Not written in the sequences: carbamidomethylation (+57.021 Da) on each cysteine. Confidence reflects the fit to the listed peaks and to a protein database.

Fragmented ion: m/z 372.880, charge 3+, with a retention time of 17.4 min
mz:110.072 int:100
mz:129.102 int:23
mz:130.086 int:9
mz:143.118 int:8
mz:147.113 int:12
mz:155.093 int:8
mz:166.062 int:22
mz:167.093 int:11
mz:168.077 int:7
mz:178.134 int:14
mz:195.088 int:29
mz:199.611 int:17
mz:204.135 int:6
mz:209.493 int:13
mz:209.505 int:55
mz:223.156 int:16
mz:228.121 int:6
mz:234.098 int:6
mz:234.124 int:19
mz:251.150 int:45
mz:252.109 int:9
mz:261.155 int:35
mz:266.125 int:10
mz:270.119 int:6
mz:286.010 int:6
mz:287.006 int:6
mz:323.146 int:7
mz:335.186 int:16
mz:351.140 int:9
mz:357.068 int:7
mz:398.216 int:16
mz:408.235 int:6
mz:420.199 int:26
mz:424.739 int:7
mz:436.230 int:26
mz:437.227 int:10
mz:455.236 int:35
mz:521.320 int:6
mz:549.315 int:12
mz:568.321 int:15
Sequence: LHQGLIGHGGK
Certainty: 0.99
PTMs: none; Formula: C49H81N17O13; Monoisotopic mass: 1115.6200 Da; Share of listed intensity explained: 67%; Backbone bonds with an ion: 9 of 10; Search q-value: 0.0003; Observed mass: 1115.618 Da; Residues the ladder does not order: Q3-G4
Ion assignments:
mz:110.072 int:100 immonium H
mz:129.102 int:23 y1-H2O
mz:130.086 int:9 y1-NH3
mz:143.118 int:8 ?
mz:147.113 int:12 y1
mz:155.093 int:8 ?
mz:166.062 int:22 ?
mz:167.093 int:11 internal-GH-CO
mz:168.077 int:7 ?
mz:178.134 int:14 ?
mz:195.088 int:29 internal-GH
mz:199.611 int:17 y4²⁺
mz:204.135 int:6 y2
mz:209.493 int:13 ?
mz:209.505 int:55 ?
mz:223.156 int:16 a2
mz:228.121 int:6 y5²⁺
mz:234.098 int:6 ?
mz:234.124 int:19 ?
mz:251.150 int:45 b2
mz:252.109 int:9 internal-GHG
mz:261.155 int:35 y3
mz:266.125 int:10 internal-HQ
mz:270.119 int:6 ?
mz:286.010 int:6 ?
mz:287.006 int:6 ?
mz:323.146 int:7 internal-HQG
mz:335.186 int:16 y10³⁺
mz:351.140 int:9 ?
mz:357.068 int:7 ?
mz:398.216 int:16 y4
mz:408.235 int:6 a4
mz:420.199 int:26 ?
mz:424.739 int:7 ?
mz:436.230 int:26 b4
mz:437.227 int:10 ?
mz:455.236 int:35 y5
mz:521.320 int:6 a5
mz:549.315 int:12 b5
mz:568.321 int:15 y6

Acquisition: The sample was obtained from Macrostomum lignano. Recorded for this sample: strain: DV1. Protease: trypsin. Fragmentation was carried out by HCD, with Q Exactive as the instrument.